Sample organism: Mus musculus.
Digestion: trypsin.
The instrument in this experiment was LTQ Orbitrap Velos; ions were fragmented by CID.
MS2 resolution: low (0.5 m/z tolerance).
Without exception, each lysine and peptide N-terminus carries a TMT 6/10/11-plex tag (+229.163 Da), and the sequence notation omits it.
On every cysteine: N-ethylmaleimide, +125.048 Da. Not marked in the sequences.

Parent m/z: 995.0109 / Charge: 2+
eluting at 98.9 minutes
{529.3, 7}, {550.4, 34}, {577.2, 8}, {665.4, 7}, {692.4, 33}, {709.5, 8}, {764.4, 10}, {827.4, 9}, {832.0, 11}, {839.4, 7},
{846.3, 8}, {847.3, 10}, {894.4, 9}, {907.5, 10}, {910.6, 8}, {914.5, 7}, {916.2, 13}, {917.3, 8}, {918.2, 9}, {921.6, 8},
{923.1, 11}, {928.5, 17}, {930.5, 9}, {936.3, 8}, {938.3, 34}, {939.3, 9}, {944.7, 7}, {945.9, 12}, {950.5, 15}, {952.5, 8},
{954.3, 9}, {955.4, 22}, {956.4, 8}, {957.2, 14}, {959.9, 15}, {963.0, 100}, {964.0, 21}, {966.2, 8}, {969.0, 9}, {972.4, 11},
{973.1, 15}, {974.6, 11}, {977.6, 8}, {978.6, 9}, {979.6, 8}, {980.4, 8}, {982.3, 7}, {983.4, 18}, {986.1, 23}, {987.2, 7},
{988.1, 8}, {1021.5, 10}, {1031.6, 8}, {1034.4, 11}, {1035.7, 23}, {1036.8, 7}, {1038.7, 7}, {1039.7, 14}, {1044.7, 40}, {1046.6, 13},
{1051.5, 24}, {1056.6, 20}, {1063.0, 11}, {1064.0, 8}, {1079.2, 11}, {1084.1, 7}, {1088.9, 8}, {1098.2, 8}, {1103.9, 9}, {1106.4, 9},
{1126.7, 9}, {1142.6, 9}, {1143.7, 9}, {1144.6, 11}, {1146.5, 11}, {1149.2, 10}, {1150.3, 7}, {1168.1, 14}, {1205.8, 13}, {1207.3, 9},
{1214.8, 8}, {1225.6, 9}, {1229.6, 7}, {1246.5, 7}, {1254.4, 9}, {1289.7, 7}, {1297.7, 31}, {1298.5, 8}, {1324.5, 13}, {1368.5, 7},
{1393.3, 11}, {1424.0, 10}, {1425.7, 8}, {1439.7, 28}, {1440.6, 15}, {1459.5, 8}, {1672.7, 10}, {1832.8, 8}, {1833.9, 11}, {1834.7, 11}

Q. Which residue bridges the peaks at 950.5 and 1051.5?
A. Subtraction gives 101.0, which matches the residue mass of threonine (T) (101.0).

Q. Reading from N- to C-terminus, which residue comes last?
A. Lysine, symbol K.

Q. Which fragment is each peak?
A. 550.4 is y3, 665.4 is y4, 764.4 is y5, 950.5 is y6, 1051.5 is y7, 1297.7 is y9, 1672.7 is y12, 577.2 is b3, 692.4 is b4, 839.4 is b5, 938.3 is b6, 1039.7 is b7, 1225.6 is b8, 1324.5 is b9, 1439.7 is b10, 1021.5 is b7-H2O, 986.1 is parent-H2O++, 939.3 is b6 13C, 1298.5 is y9 13C, 1440.6 is b10 13C

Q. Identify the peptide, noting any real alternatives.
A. SMEDFVTWVDSSK
Probability: 0.99
Alternatives: none in contention

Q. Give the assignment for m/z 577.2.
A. The signal at m/z 577.2 corresponds to b3, namely the first 3 residues (SME), charge 1+.

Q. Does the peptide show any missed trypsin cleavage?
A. Missed cleavages: none.

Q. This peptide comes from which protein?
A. U3 small nucleolar ribonucleoprotein protein IMP3 (Imp3, Q921Y2), residues 153 to 165.

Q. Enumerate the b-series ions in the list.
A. b3, b4, b5, b6, b7, b8, b9 and b10.